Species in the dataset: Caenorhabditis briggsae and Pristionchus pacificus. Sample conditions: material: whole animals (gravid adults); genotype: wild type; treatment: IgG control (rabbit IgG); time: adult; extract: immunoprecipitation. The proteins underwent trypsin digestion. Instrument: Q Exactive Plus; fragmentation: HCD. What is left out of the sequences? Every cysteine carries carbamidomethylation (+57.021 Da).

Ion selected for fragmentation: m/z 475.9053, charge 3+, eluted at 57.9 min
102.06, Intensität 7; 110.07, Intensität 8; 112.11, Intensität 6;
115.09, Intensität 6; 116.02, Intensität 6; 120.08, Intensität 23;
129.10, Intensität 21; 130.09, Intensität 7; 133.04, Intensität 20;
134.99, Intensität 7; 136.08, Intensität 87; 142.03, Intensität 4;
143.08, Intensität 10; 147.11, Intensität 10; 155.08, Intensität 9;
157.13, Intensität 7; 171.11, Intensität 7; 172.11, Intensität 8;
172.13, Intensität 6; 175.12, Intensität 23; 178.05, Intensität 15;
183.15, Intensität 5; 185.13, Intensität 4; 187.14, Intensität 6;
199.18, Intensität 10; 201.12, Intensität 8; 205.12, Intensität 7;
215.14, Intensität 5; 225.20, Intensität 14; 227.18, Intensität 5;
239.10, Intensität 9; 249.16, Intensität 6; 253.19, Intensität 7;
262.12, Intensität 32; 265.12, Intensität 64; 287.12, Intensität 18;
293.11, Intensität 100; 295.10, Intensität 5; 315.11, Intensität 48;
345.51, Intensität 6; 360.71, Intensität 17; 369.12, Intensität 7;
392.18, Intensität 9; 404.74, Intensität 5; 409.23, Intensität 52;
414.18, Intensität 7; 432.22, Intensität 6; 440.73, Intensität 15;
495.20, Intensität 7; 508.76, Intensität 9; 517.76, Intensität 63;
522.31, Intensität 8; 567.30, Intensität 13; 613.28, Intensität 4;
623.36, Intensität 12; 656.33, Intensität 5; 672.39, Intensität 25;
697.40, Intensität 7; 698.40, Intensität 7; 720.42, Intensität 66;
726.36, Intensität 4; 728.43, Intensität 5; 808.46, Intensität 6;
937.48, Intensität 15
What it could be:
- YEVPGCPTLPHR (99%)
Modified residues: only the fixed ones
Molecular formula: C63H96N18O18S
Calculated mass: 1424.6871 Da
Precursor error: +4.9 ppm
Bond coverage: 8 of 11
Taxon: Pristionchus pacificus
Residues the ladder does not order: Y1-E2, P4-G5, P10-H11
Ion assignments:
- imm E, 102.06
- imm H, 110.07
- imm C(cam), 133.04
- imm Y, 136.08
- int(PG), 155.08
- y1, 175.12
- int(TL-CO), 187.14
- y3^2, 205.12
- int(TL), 215.14
- a2, 265.12
- b2, 293.11
- int(PGC), 315.11
- y9^3, 345.51
- y6^2, 360.71
- b3, 392.18
- y3, 409.23
- int(VPGC), 414.18
- y7-NH3^2, 432.22
- y7^2, 440.73
- y9-H2O^2, 508.76
- y9^2, 517.76
- y4, 522.31
- y10^2, 567.30
- y5, 623.36
- y6, 720.42